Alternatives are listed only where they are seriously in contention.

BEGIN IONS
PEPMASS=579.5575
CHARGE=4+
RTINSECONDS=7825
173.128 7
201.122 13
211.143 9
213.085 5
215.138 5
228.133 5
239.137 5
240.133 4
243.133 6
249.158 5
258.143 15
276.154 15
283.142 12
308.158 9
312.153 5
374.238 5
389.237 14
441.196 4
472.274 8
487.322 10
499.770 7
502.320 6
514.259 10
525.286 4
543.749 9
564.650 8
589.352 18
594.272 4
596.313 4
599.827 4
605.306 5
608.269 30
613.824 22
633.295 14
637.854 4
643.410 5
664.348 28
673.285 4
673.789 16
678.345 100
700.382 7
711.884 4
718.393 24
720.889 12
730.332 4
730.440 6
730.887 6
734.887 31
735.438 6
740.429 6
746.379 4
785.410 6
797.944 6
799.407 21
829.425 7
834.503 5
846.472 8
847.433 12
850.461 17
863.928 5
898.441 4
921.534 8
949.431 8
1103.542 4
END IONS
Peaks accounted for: y2 +EK 276.154; y3 +L 389.237; y4 +L 502.320; y5 +S 589.352; y6 +E 718.393; y7 +E 847.433; b4 514.259; b8²⁺ 499.770; b10²⁺ +VE 613.824; b11²⁺ +E 678.345; b12²⁺ +L 734.887; b13²⁺ +E 799.407; b14²⁺ +E 863.928; y2-H2O 258.143; y6-H2O 700.382; y7-H2O 829.425; y13-NH3²⁺ 785.410; b15-H2O²⁺ 898.441; internal-SL-CO 173.128; internal-SL 201.122; internal-EL-CO 215.138; internal-EL 243.133
Proposed peptide: LREDSQLRVEELEESLLEK - 99%
Mods: none | Formula: C98H167N27O37 | Monoisotopic mass: 2314.2016 Da | Bond coverage: 10 of 18 | Protein match: Myosin tail domain-containing protein (LOC115593208, A0A671VLB5) | Residues: 774-792

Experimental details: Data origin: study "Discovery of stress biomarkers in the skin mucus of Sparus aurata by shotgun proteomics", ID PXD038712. Origin (species): Sparus aurata. Recorded for this sample: material: skin mucus; treatment: hypoxia. The digestion used trypsin. The experiment used Q Exactive as its mass spectrometer.